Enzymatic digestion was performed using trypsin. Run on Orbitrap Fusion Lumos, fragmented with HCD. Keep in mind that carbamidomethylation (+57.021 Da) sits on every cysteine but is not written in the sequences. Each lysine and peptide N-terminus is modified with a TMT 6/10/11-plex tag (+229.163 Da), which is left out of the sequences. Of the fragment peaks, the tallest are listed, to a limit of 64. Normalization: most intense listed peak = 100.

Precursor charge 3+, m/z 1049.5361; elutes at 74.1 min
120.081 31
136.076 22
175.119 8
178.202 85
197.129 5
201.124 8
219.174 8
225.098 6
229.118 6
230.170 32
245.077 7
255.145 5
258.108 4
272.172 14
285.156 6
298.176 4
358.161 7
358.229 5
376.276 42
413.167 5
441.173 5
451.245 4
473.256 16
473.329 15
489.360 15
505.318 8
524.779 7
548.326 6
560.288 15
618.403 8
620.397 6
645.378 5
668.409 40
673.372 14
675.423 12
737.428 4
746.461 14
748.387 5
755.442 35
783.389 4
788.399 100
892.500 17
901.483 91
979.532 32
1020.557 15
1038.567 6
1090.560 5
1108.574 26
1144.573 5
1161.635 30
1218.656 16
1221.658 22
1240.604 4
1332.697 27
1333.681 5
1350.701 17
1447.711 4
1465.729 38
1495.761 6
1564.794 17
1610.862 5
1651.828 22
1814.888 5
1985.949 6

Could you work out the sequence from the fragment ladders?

Neutral mass 3145.586 Da (precursor m/z 1049.5361, 3+).

The y series goes from the C-terminus, and its starting value is water plus a proton (19.018):
y1 175.119: +156.101 = R
y2 272.172: +97.053 = P
y? 668.409: +396.237 = a gap (residues unknown)
y? 755.442: +87.033 = S
y? 892.500: +137.058 = H
y? 979.532: +87.032 = S
y? 1108.574: +129.042 = E
y? 1221.658: +113.084 = L/I
y? 1350.701: +129.043 = E
y? 1465.729: +115.028 = D
y? 1564.794: +99.065 = V
y? 1651.828: +87.034 = S
y? 1814.888: +163.060 = Y
y? 1985.949: +171.061 = a gap that may be G + N (this step gives no order)
From the last y ion up to MH+: 1160.64 = a gap (residues unknown)

The b series goes from the N-terminus, and its starting value is a proton (1.007):
b1 358.229: +357.222 = Q with the terminal +229.16
b2 473.256: +115.027 = D
b3 560.288: +87.032 = S
b4 673.372: +113.084 = L/I
b5 788.399: +115.027 = D
b6 901.483: +113.084 = L/I
b8 1161.635: +260.152 = a gap that may be F + L/I (this step gives no order)
b9 1218.656: +57.021 = G
b10 1332.697: +114.041 = N
b11 1495.761: +163.064 = Y

That gives QDSLDL[260.152 Da]GNYSVDELESHS[396.237 Da]PR; these steps do not settle the rest. Read L as L or I.

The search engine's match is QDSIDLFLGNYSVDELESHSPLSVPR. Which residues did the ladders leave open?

260.152: FL, 260.152 by calculation
396.237: PLSV, 396.237 by calculation
Whole peptide: calculated 3145.577 Da, measured 3145.586.

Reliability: 99%
Peak identities: 175.119 y(1) | 272.172 y(2) | 668.409 y(6) | 755.442 y(7) | 892.500 y(8) | 979.532 y(9) | 1108.574 y(10) | 1221.658 y(11) | 1350.701 y(12) | 1465.729 y(13) | 1564.794 y(14) | 1651.828 y(15) | 1814.888 y(16) | 1985.949 y(18) | 358.229 b(1) | 473.256 b(2) | 560.288 b(3) | 673.372 b(4) | 788.399 b(5) | 901.483 b(6) | 1161.635 b(8) | 1218.656 b(9) | 1332.697 b(10) | 1495.761 b(11) | 255.145 y(2)-NH3 | 737.428 y(7)-H2O | 1090.560 y(10)-H2O | 1333.681 y(12)-NH3 | 1447.711 y(13)-H2O | 645.378 a(4) | 197.129 internal-VP | 201.124 internal-SI | 225.098 internal-SH | 229.118 internal-ID | 245.077 internal-DE | 285.156 internal-LGN | 298.176 internal-SPL | 358.161 internal-DEL | 441.173 internal-ESHS | 120.081 imm(F) | 136.076 imm(Y) | 230.170 whole tag